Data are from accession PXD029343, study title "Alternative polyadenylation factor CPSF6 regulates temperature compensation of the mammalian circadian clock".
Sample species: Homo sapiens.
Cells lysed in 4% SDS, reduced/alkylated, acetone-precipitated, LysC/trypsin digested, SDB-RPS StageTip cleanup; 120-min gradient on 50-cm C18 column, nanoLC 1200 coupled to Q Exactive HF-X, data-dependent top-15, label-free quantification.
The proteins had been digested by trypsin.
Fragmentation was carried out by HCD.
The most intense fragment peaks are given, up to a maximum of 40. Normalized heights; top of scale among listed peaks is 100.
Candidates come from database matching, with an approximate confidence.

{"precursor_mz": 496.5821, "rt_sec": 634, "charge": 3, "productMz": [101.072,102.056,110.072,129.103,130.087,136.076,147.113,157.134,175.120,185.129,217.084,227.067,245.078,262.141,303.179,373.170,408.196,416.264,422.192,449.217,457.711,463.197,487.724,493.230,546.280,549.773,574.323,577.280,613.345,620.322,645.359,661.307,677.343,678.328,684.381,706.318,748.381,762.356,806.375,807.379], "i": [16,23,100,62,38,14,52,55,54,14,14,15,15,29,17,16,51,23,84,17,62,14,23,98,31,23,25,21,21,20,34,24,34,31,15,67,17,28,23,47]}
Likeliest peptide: RYEQEHAAIQDK
Estimated confidence: almost certain, 99%
Next best: none
Modifications: none
Elemental formula: C63H98N20O22
Calculated mass: 1486.7165 Da
Precursor error: +5.4 ppm
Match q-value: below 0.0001
Protein match: MICOS complex subunit MIC25 (CHCHD6, Q9BRQ6)
Measured neutral mass: 1486.724 Da
Assignments:
y1	147.113
y2	262.141
y5	574.323
y6	645.359
b3	449.217
b4	577.280
b5	706.318
b6^2	422.192
b7^2	457.711
b8^2	493.230
b9^2	549.773
y1-H2O	129.103
y1-NH3	130.087
y3-NH3	373.170
a5	678.328
int. AI-CO	157.134
int. AI	185.129
Q immonium	101.072
E immonium	102.056
H immonium	110.072
Y immonium	136.076